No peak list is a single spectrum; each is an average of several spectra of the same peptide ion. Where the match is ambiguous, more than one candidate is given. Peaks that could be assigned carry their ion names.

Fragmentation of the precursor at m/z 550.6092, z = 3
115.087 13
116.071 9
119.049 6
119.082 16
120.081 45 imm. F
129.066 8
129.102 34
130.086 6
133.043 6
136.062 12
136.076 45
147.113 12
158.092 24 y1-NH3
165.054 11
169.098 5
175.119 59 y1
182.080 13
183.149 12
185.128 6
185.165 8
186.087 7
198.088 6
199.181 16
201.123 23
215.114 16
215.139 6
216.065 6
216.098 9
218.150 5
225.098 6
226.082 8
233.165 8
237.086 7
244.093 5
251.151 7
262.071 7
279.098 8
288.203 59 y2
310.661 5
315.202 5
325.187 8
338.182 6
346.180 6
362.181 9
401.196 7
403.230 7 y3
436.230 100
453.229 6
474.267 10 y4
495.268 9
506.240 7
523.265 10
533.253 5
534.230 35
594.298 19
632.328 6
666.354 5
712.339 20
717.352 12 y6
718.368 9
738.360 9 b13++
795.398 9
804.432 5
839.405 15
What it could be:
#1 KVFLDDSQNEADIR, 90%
PTMs: none | Formula: C70H112N20O26 | Monoisotopic mass: 1648.8057 Da | Cleavages seen: 5 of 13

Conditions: Material from Escherichia coli was analysed. Fragmentation: HCD.